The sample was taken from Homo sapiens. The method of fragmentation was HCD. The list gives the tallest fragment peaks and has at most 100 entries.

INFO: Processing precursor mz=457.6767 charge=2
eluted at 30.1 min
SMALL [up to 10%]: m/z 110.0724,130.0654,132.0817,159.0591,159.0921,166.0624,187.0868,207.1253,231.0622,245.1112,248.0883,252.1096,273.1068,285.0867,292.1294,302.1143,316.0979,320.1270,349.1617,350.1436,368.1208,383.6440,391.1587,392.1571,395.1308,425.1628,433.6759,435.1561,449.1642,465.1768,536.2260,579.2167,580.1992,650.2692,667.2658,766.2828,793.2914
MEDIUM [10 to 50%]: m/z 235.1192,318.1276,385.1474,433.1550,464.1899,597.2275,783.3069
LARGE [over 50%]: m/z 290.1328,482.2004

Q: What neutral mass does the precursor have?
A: The expression (m/z − 1.00728) × 2 evaluates to 913.339 Da.

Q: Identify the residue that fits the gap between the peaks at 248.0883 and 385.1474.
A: It works out to 137.0591, which fits histidine (H) (residue mass 137.0589).

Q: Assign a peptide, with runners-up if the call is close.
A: MWDPHND
Certainty: confident
Not ruled out: nothing close

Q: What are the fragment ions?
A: {"y4": 482.2004, "a2": 290.1328, "y6": 783.3069, "y3": 385.1474, "y5": 597.2275, "b2": 318.1276, "int PH": 235.1192, "b3": 433.1550, "y4-H2O": 464.1899, "int WD": 302.1143, "y4-NH3": 465.1768, "y2": 248.0883, "y6-NH3": 766.2828, "y6-NH3++": 383.6440, "W immonium": 159.0921, "y6++": 392.1571, "int HN": 252.1096, "int PHN": 349.1617, "int WDPH": 536.2260, "y5-NH3": 580.1992, "precursor-NH3++": 449.1642, "int DPH": 350.1436, "y3-NH3": 368.1208, "H immonium": 110.0724, "y5-H2O": 579.2167, "y2-NH3": 231.0622, "b5": 667.2658, "b6++": 391.1587, "int PH-CO": 207.1253}

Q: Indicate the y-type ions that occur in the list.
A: y2, y3, y4, y5 and y6.

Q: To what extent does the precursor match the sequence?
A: Expected m/z 457.6767; deviation 0.0 ppm.